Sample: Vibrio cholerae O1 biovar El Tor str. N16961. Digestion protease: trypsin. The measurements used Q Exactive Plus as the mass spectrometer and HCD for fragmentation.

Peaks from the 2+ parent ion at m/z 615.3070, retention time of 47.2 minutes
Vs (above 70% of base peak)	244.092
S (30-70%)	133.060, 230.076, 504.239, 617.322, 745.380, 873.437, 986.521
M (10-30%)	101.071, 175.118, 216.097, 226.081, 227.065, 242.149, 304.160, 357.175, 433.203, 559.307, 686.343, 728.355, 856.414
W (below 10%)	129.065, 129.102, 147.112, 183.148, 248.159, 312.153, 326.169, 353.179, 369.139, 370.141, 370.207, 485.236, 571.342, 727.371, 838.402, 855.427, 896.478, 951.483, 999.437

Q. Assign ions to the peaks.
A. 101.071 = imm(Q); 175.118 = y1; 216.097 = a2; 226.081 = b2-H2O; 227.065 = b2-NH3; 242.149 = int QL; 244.092 = b2; 304.160 = y2; 357.175 = b3; 370.207 = int QLQ; 433.203 = y3; 485.236 = b4; 504.239 = y4; 617.322 = y5; 727.371 = y6-H2O; 728.355 = y6-NH3; 745.380 = y6; 855.427 = y7-H2O; 856.414 = y7-NH3; 873.437 = y7; 986.521 = y8

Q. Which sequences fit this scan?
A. DQLQQLAEER
Match confidence: 99%

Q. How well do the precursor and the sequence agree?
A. Theoretical m/z = 615.3097, thus error = -4.3 ppm.

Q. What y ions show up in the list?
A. y1, y2, y3, y4, y5, y6, y7 and y8.

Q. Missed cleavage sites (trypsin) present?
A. No missed sites.

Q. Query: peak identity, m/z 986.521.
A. What appears at m/z 986.521 is y8, namely the last 8 residues (LQQLAEER), charge 1+.